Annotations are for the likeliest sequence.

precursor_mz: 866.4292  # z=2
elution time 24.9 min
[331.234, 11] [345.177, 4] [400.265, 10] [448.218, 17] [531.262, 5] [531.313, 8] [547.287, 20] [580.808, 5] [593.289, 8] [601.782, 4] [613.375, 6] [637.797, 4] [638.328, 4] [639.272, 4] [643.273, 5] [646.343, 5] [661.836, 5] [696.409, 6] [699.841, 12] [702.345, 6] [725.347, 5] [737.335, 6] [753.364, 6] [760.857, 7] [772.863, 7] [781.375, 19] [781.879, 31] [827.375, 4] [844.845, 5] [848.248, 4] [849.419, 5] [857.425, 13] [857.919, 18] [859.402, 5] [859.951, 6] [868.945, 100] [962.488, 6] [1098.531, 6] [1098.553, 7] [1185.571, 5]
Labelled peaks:
- y3 +ALK, 331.234
- y5 +AE, 531.313
- y6 +D, 646.343
- y11, 1185.571
- y11^2, 593.289
- y13^2 +NV, 699.841
- y14^2 +Y, 781.375
- b4, 448.218
- b5 +V, 547.287
- y14-NH3^2, 772.863
- b7-H2O, 753.364
- precursor-H2O^2, 857.425
- precursor-NH3^2, 857.919
- y14^2 iso1, 781.879
Match: AVYNVSHSDIDAEALK (confidence 99%)
Modified residues: none
Elemental formula: C75H118N20O27
Error: -2.1 ppm
Bond coverage: 7 of 15
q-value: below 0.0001

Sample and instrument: The material is from Flavobacterium sp. F52. Sample details: strain: DSM2064 (UW101); material: whole cells; medium: minimal A medium with xyloglucan. The protein sample was treated with trypsin for digestion. Data acquired on Orbitrap Fusion.